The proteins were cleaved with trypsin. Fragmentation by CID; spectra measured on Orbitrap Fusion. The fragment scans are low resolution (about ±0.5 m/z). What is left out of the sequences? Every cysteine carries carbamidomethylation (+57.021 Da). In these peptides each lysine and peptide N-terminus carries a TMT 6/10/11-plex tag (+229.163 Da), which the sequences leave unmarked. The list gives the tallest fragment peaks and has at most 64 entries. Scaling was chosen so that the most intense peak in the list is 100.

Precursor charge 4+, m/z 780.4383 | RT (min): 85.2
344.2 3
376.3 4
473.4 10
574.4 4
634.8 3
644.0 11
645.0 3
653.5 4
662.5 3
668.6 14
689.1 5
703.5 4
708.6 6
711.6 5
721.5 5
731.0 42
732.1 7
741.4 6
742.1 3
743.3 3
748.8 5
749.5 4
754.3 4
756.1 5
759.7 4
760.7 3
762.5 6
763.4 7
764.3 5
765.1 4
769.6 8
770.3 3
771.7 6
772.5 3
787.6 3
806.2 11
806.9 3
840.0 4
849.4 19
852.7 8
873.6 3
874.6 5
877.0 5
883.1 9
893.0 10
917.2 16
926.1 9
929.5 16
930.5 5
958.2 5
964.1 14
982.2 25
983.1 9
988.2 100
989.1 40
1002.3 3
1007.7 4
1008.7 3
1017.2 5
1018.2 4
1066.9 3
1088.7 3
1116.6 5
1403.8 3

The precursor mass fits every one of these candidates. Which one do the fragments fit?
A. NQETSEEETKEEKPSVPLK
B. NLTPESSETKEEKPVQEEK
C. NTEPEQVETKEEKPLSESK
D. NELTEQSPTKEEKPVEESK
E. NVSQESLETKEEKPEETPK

(E)
Looking at matched b and y ions, we get 9 for A, 9 for B, 7 for C, 8 for D and 27 for E.

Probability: 0.99
What each peak is:
| m/z | ion |
|---|---|
| 344.2 | b1 |
| 376.3 | y1 |
| 473.4 | y2 |
| 574.4 | y3 |
| 644.0 | y7²⁺ |
| 668.6 | y11³⁺ |
| 703.5 | y4 |
| 731.0 | b13³⁺ |
| 787.6 | b5 |
| 806.2 | b15³⁺ |
| 849.4 | b16³⁺ |
| 852.7 | b11²⁺ |
| 874.6 | b6 |
| 883.1 | b17³⁺ |
| 893.0 | y17³⁺ |
| 917.2 | b12²⁺ |
| 926.1 | y18³⁺ |
| 929.5 | y6 |
| 930.5 | y6 iso1 |
| 1002.3 | y11²⁺ |
| 1066.9 | y12²⁺ |
| 1116.6 | b8 |